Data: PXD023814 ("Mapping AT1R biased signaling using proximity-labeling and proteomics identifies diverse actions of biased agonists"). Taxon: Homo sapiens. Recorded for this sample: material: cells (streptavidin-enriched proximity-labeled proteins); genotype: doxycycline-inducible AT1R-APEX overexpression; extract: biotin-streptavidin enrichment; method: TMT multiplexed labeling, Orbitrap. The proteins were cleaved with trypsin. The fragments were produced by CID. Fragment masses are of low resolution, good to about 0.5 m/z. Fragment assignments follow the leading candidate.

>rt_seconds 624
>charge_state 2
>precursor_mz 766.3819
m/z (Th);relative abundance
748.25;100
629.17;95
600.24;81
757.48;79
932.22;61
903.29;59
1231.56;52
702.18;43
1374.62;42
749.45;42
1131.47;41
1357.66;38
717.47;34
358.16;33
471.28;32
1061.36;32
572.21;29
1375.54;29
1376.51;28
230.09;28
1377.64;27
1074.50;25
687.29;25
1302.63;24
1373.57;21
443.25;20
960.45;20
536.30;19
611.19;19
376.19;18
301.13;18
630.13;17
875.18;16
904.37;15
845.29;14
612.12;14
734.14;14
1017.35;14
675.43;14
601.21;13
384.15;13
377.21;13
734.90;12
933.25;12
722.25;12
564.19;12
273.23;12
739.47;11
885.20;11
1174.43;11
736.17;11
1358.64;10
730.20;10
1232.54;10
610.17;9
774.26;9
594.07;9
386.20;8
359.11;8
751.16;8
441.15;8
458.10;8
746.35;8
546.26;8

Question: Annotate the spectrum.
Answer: {"y4": 458.10, "y6": 572.21, "y7": 629.17, "y9": 845.29, "y10": 932.22, "y11": 1061.36, "y12": 1174.43, "y13": 1231.56, "b1": 301.13, "b2": 358.16, "b3": 471.28, "b4": 600.24, "b5": 687.29, "b6": 774.26, "b7": 903.29, "b8": 960.45, "b9": 1017.35, "b10": 1074.50, "b11": 1131.47, "b13": 1357.66, "y3-NH3": 384.15, "y4-NH3": 441.15, "y7-H2O": 611.19, "a1": 273.23, "a3": 443.25, "a6": 746.35, "precursor-H2O++": 757.48, "b2 isotope": 359.11, "b4 isotope": 601.21, "y7 isotope": 630.13, "b7 isotope": 904.37, "y10 isotope": 933.25, "y13 isotope": 1232.54, "b13 isotope": 1358.64}

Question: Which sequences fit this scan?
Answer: (+229.16)-AGLESSEGGGGPER
Assignment confidence: 99%
Runners-up: none

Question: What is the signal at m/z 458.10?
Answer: m/z 458.10 is assigned as y4, that is, the last 4 residues (GPER), charge 1+.